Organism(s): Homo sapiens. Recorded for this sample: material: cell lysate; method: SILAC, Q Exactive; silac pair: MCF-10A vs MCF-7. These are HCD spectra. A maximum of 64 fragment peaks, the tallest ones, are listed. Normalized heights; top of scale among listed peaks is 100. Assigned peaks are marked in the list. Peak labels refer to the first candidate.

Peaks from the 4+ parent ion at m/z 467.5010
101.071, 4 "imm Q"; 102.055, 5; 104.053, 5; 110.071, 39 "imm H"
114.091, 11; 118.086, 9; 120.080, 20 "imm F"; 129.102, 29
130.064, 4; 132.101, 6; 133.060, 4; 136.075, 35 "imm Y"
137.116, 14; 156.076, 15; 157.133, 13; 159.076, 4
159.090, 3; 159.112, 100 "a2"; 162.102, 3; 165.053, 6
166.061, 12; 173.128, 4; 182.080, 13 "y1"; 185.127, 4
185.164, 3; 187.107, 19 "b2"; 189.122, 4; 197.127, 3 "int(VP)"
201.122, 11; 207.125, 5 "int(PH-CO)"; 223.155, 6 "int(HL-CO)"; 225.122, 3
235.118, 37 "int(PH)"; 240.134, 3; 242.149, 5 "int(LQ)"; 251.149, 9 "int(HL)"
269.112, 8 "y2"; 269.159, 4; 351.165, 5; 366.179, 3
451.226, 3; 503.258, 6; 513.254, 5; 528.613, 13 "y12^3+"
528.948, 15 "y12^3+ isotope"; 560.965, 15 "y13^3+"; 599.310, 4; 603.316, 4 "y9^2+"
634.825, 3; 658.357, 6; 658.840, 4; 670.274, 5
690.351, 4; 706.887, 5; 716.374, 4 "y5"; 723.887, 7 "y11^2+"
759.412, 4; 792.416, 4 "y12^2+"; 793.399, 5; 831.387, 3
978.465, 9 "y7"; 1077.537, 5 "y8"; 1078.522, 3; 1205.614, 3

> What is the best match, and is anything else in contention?
SVPHLQKVFDRYKSY (secure, 99%)

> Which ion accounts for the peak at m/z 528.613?
The peak at m/z 528.613 is y12^3+: the last 12 residues (HLQKVFDRYKSY), charge 3+.